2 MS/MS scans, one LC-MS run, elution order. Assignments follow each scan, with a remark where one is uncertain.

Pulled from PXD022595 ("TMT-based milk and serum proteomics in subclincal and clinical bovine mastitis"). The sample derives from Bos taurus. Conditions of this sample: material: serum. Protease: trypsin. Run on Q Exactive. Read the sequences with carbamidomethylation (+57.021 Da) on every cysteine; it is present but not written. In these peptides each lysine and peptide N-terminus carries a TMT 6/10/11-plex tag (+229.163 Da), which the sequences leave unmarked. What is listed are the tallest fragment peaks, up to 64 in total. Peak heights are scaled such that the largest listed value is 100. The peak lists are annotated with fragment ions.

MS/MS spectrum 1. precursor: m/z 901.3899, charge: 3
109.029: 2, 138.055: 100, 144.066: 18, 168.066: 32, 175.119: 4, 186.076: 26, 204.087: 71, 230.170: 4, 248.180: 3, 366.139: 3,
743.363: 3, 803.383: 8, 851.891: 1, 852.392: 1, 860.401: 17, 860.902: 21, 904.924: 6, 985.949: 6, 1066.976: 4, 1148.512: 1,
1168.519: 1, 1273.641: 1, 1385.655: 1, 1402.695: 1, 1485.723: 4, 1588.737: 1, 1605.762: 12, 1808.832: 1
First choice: unassigned
Precursor neutral mass: 2701.148 Da

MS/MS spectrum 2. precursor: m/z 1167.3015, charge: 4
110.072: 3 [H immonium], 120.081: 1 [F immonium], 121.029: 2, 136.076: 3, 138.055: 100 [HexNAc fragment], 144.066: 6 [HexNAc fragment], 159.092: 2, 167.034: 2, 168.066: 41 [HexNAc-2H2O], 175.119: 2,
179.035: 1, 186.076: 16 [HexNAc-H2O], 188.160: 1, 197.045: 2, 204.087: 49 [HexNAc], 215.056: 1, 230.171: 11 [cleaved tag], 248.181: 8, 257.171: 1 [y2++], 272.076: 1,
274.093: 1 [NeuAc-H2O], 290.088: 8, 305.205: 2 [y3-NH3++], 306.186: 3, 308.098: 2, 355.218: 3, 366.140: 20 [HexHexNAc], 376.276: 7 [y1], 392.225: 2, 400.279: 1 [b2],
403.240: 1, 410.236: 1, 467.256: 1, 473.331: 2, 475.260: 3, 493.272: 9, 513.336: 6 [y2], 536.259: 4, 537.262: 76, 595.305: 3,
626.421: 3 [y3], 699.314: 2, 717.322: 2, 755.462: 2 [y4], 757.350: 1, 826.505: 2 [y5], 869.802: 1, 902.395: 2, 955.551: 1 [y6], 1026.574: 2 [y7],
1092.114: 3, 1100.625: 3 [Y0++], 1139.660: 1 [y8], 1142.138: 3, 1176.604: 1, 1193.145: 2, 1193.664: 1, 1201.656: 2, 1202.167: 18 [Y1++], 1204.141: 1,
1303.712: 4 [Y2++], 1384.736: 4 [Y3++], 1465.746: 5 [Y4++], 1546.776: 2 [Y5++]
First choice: GLGFNLTELAEAEIHK, glycosylated (about 2466 Da of glycan, composition uncertain)
Reliability: 90%
Precursor neutral mass: 4665.177 Da